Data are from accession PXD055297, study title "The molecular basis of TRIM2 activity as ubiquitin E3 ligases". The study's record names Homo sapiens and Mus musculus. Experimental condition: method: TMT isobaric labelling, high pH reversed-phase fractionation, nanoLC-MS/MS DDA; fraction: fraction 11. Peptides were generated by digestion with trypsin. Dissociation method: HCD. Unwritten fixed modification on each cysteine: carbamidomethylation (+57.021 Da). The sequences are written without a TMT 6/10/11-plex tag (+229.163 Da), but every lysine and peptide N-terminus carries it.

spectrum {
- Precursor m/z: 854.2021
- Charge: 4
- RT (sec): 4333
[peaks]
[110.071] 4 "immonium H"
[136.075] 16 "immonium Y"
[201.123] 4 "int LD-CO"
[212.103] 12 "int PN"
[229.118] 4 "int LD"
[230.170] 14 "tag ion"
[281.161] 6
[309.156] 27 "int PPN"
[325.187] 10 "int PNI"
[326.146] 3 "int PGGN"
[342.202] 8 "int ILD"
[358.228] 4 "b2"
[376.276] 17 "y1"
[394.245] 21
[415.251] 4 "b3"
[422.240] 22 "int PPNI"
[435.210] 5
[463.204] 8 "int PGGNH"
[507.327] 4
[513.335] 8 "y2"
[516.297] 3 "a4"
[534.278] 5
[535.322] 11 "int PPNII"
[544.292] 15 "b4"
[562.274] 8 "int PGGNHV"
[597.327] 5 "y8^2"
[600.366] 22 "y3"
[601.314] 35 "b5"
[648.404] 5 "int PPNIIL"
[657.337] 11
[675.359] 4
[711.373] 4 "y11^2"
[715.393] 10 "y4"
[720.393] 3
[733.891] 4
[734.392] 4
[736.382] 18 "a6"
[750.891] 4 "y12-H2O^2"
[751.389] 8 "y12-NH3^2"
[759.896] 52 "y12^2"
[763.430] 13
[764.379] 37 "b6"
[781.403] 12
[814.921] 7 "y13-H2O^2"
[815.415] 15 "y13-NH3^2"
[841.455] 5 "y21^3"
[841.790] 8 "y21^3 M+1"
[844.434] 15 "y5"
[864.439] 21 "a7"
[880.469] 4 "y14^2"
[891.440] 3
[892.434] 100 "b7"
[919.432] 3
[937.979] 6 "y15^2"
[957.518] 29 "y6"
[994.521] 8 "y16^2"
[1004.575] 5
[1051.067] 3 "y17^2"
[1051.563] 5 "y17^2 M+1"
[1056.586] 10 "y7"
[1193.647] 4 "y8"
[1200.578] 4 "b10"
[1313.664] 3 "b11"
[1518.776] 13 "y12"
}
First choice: GAGEGYQPPNIILDIQPGGNHVIEDSHK, very strong, 99%
Monoisotopic mass: 3412.7781 Da
Mass error: +0.3 ppm
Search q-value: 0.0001
Order not shown by the fragments: G1-A2, P8-N10, I15-Q16, G18-N20